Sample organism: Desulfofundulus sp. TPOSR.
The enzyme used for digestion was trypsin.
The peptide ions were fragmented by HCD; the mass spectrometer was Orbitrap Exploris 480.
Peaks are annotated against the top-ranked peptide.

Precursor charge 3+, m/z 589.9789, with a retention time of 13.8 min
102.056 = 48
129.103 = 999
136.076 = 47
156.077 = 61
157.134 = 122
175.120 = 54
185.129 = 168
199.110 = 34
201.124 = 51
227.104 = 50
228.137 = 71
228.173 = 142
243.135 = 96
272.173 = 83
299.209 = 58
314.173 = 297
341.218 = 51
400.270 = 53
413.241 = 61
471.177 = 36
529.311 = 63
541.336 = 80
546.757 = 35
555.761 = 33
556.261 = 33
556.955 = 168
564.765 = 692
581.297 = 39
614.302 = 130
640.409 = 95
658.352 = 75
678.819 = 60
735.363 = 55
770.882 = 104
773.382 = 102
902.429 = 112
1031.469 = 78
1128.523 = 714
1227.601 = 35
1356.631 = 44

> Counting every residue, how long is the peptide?
Its length is 15 residues.

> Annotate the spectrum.
m/z 175.120: y1 +R
m/z 272.173: y2 +P
m/z 400.270: y3 +K
m/z 529.311: y4 +E
m/z 658.352: y5 +E
m/z 773.382: y6 +D
m/z 902.429: y7 +E
m/z 1031.469: y8 +E
m/z 1128.523: y9 +P
m/z 564.765: y9²⁺
m/z 1227.601: y10 +V
m/z 614.302: y10²⁺
m/z 1356.631: y11 +E
m/z 678.819: y11²⁺
m/z 735.363: y12²⁺ +I
m/z 770.882: y13²⁺ +A
m/z 556.955: y14³⁺ +K
m/z 228.173: b2 +VK
m/z 299.209: b3 +A
m/z 541.336: b5 +IE
m/z 640.409: b6 +V
m/z 555.761: y9-H2O²⁺
m/z 157.134: int. AI-CO
m/z 185.129: int. AI
m/z 199.110: int. PE-CO
m/z 227.104: int. PE
m/z 243.135: int. IE
m/z 314.173: int. AIE
m/z 413.241: int. AIEV
m/z 471.177: int. PEED
m/z 102.056: E immonium
m/z 556.261: y9-H2O²⁺ 13C

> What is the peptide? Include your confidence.
VKAIEVPEEDEEKPR
Chance of being right: 99%